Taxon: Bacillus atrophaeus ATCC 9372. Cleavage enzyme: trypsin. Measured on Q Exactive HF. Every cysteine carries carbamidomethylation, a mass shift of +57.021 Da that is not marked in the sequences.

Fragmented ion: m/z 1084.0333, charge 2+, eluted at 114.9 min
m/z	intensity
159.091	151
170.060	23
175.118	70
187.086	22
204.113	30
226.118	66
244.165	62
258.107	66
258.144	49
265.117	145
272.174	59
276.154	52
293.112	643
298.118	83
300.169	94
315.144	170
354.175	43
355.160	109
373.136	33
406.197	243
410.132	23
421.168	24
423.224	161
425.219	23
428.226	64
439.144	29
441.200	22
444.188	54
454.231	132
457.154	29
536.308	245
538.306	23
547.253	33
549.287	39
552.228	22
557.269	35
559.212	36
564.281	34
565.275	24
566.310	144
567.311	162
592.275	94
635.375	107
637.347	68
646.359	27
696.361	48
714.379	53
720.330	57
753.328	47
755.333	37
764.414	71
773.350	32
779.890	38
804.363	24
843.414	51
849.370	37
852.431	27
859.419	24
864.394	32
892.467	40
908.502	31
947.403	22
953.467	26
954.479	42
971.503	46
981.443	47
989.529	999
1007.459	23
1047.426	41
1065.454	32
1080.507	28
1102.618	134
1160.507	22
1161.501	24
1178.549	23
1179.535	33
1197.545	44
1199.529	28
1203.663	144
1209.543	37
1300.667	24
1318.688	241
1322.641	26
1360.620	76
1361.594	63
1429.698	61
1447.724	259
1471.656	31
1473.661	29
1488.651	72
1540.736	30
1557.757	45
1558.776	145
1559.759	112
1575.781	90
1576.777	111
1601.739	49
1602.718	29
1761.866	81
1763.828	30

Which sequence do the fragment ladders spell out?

The precursor's neutral mass is 2166.052 Da, given m/z 1084.0333 and charge 2+.

y ladder, starting at 19.018 for water plus a proton, read from the C-terminus:
y2 276.154: +257.136 = a gap, perhaps A + W, or E + K, or R + T
y3 423.224: +147.070 = F
y4 536.308: +113.084 = L/I
y5 635.375: +99.067 = V
y6 764.414: +129.039 = E
y7 892.467: +128.053 = Q
y8 989.529: +97.062 = P
y9 1102.618: +113.089 = L/I
y10 1203.663: +101.045 = T
y11 1318.688: +115.025 = D
y12 1447.724: +129.036 = E
y13 1575.781: +128.057 = Q
y14 1761.866: +186.085 = W
What remains between the final y ion and the whole peptide (MH+)? 405.19 = a gap of unknown composition

b series, N-terminal residue first, counted from a proton (1.007):
b2 293.112: +292.105 = a gap, perhaps E + Y
b3 406.197: +113.085 = L/I
b4 592.275: +186.078 = W
b5 720.330: +128.055 = Q
b6 849.370: +129.040 = E
b8 1065.454: +216.084 = a gap, perhaps D + T, or E + S
b9 1178.549: +113.095 = L/I

These steps get as far as {292.105}LWQEDTLPQEVLF{257.136}, leaving the gaps open. Any L could be I.

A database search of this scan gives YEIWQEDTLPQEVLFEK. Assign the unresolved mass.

292.105 Da is YE, whose residues add up to 292.106.
257.136 Da is EK, whose residues add up to 257.138.
Calculated mass 2166.052 Da; observed 2166.052 Da.

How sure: firm, 99%
Peak annotations:
276.15	y2 +EK
423.22	y3 +F
536.31	y4 +L
635.38	y5 +V
764.41	y6 +E
892.47	y7 +Q
989.53	y8 +P
1102.62	y9 +L
1203.66	y10 +T
1318.69	y11 +D
1447.72	y12 +E
1575.78	y13 +Q
1761.87	y14 +W
293.11	b2 +YE
406.20	b3 +I
592.28	b4 +W
720.33	b5 +Q
849.37	b6 +E
1065.45	b8 +DT
1178.55	b9 +L
258.14	y2-H2O
971.50	y8-H2O
1300.67	y11-H2O
1429.70	y12-H2O
1557.76	y13-H2O
1558.78	y13-NH3
779.89	y13-NH3^2+
1047.43	b8-H2O
1160.51	b9-H2O
1161.50	b9-NH3
265.12	a2
564.28	a4
226.12	internal PQ
258.11	internal QE
272.17	internal IW-CO
300.17	internal IW
315.14	internal WQ
355.16	internal PQE
373.14	internal QED
428.23	internal IWQ
444.19	internal WQE
454.23	internal PQEV
557.27	internal EIWQ
559.21	internal WQED
567.31	internal PQEVL
714.38	internal PQEVLF
159.09	W immonium
1576.78	y13 isotope